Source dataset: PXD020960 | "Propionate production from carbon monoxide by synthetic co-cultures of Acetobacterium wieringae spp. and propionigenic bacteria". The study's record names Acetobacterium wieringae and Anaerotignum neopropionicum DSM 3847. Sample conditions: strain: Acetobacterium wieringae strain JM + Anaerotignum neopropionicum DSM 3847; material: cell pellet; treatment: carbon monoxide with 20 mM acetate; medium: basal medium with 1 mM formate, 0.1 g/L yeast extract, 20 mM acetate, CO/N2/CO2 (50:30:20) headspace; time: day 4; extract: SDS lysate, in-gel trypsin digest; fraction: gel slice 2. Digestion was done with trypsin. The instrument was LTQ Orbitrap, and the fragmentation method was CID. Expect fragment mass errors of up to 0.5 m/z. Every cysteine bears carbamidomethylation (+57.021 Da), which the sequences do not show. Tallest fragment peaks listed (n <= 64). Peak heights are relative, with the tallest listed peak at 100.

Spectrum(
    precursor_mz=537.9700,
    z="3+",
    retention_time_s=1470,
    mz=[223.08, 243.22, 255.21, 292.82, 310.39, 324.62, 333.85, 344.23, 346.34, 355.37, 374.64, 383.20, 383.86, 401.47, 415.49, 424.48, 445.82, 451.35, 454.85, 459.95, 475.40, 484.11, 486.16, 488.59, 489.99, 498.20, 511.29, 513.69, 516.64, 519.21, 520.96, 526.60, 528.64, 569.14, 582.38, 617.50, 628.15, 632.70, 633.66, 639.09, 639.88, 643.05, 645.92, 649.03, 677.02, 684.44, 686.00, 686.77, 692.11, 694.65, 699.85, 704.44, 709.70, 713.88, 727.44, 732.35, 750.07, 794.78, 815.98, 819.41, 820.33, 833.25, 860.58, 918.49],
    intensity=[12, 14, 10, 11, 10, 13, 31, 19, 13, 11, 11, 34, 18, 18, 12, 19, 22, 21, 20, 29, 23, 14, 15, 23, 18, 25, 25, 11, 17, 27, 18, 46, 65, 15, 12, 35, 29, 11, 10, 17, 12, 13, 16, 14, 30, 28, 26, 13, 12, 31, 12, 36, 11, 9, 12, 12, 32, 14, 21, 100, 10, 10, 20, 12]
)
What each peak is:
m/z 454.85: b8++
m/z 459.95: y8++
m/z 488.59: y4+
m/z 516.64: y9++
m/z 617.50: y5+
m/z 677.02: b12++
m/z 694.65: b6+
m/z 704.44: y6+
m/z 750.07: y13++
m/z 819.41: y7+
m/z 820.33: y7+ isotope
m/z 918.49: y8+
Top hit: IEKLPIVDSENNLK
ID confidence: confident, 99%
Molecular formula: C71H122N18O24
Error: +0.1 ppm
Cleavages seen: 8 of 13
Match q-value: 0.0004
Protein match: Inosine-5'-monophosphate dehydrogenase (guaB, A0A5D0WJG9)
Species: Acetobacterium wieringae
Residues whose order the peaks leave open: E2-P5, L13-K14